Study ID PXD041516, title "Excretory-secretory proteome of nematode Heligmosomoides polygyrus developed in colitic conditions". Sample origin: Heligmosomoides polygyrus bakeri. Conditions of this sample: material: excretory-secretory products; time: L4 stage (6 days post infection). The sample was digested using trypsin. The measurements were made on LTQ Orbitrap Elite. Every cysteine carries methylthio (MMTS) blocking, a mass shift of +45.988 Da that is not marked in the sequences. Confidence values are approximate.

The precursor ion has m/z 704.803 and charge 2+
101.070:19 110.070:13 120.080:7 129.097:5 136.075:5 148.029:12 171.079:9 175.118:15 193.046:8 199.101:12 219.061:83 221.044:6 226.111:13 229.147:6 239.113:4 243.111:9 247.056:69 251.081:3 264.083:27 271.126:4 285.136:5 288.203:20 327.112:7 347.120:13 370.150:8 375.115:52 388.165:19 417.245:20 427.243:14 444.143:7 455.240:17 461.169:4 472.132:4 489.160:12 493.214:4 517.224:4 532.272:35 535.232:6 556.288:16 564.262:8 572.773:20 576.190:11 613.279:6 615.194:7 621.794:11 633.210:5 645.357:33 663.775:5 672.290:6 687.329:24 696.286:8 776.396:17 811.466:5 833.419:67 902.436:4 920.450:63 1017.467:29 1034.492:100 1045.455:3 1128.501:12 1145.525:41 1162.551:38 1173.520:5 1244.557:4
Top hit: [+26.0157]-CAQNSGMIDELR
Confidence: strong
Could also be: nothing close
Monoisotopic mass: 1407.5945 Da
Intensity explained: 69%
Bond coverage: 10 of 11
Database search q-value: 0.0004
Source protein: SCP domain-containing protein (HPBE_LOCUS18984, A0A183GAE5)
Position in protein: 126-137
Organism: Heligmosomoides polygyrus
Neutral mass: 1407.591 Da
Annotated peaks: 101.070 immonium Q, 175.118 y1, 219.061 a2, 247.056 b2, 288.203 y2, 347.120 a3, 375.115 b3, 417.245 y3, 472.132 b4-NH3, 489.160 b4, 532.272 y4, 572.773 y10-H2O^2, 576.190 b5, 633.210 b6, 645.357 y5, 696.286 precursor-NH3^2, 776.396 y6, 833.419 y7, 902.436 y8-H2O, 920.450 y8, 1017.467 y9-NH3, 1034.492 y9, 1145.525 y10-NH3, 1162.551 y10